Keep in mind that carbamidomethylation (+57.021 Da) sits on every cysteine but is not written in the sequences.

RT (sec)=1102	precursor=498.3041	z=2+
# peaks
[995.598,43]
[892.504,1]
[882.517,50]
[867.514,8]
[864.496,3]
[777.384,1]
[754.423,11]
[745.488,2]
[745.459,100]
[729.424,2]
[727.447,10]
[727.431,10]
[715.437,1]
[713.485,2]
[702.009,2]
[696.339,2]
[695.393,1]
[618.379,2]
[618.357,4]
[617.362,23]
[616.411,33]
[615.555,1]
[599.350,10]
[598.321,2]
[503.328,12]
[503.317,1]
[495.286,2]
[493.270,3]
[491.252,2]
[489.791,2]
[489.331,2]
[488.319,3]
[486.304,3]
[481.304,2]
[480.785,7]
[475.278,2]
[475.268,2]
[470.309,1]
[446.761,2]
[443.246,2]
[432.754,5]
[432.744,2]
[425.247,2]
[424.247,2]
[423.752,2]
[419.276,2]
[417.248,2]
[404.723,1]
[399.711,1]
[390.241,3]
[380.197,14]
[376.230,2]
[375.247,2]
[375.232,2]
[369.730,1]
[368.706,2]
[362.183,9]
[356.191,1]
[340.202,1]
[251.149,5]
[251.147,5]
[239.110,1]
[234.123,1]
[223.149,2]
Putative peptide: LHEIISRK
Confidence: 0.99
Precursor error: +1.3 ppm | Measured neutral mass: 994.594 Da
Peak labels:
390.241,y3
503.328,y4
616.411,y5
745.459,y6
882.517,y7
251.149,b2
380.197,b3
493.270,b4
425.247,b7^2
486.304,y4-17
727.447,y6-18
864.496,y7-18
432.754,y7-18^2
362.183,b3-18
475.268,b4-18
489.791,parent-17^2
995.598,parent
443.246,int EIIS
470.309,int IISR

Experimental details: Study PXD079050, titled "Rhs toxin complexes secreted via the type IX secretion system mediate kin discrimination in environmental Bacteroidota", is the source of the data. Species sampled: Chryseobacterium nematophagum. Sample conditions: material: culture supernatant (secreted proteins); genotype: wild type; time: overnight culture; extract: TCA precipitation. Proteins were digested with trypsin. Mass spectrometer used: timsTOF HT.